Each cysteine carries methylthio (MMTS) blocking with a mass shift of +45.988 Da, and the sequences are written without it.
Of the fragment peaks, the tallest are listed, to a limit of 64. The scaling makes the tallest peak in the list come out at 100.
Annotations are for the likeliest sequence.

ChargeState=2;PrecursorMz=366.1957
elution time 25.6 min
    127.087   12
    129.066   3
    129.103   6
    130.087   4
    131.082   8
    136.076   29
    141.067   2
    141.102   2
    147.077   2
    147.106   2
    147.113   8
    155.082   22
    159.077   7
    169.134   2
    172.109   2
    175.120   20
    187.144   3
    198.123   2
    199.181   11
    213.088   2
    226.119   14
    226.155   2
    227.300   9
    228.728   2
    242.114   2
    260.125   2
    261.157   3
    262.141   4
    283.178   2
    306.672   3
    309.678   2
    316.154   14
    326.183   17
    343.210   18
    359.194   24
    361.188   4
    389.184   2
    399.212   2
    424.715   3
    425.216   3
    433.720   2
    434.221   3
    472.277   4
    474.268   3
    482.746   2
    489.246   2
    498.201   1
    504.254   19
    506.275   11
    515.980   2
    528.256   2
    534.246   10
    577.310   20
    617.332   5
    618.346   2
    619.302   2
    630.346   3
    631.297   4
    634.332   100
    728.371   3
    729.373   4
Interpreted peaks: y1+ +R = 175.12, y3+ +PA = 343.21, y4+ +Y = 506.28, y5+ +A = 577.31, y6+ +G = 634.33, b2+ +PG = 155.08, b3+ +A = 226.12, b4+ +Y = 389.18, y3-NH3+ = 326.18, y4-NH3+ = 489.25, a2+ = 127.09, a3+ = 198.12, a4+ = 361.19, internal-GA = 129.07, imm Y = 136.08
Best candidate: PGAYPAR
Chance of being right: 0.98
Mods: none; Formula: C33H50N10O9; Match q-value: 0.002

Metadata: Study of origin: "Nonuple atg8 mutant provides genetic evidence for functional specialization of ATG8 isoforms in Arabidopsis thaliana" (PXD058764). Species of origin: Arabidopsis thaliana. Recorded for this sample: strain: Col-0; material: seedlings, 7-day-old; extract: streptavidin pull-down of biotinylated proteins, on-bead trypsin digest. Proteolysis: trypsin. Instrument: Orbitrap Exploris 480 (fragmentation by HCD).